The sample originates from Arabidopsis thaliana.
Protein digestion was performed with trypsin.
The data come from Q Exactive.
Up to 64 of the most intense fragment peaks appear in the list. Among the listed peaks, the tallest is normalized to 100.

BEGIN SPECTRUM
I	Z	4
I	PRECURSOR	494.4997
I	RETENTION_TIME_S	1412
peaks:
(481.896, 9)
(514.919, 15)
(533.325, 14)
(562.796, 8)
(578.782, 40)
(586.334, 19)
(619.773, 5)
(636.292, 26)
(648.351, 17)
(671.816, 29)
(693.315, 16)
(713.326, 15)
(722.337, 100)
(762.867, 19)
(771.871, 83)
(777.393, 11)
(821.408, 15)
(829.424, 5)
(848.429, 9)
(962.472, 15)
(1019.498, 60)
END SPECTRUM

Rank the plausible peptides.
GIYVVTADHGNAEDMVKR (confidence 0.99)

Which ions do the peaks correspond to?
{"722.337": "y13 2+", "771.871": "y14 2+", "1019.498": "y9", "578.782": "y10 2+", "671.816": "y12 2+", "636.292": "y11 2+", "762.867": "y14-H2O 2+", "648.351": "y5", "713.326": "b14-NH3 2+", "962.472": "y8", "514.919": "y14 3+", "821.408": "y15 2+", "533.325": "y4", "777.393": "y6", "848.429": "y7", "481.896": "y13 3+"}

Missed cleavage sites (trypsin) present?
Missed sites: 1, after K17.

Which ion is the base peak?
At m/z 722.337 the ion is y13 2+, which denotes the last 13 residues (TADHGNAEDMVKR), charge 2+.

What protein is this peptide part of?
2,3-bisphosphoglycerate-independent phosphoglycerate mutase 1 (PGM1, O04499), residues 463 to 480 (not unique: other genes encoding it, 2).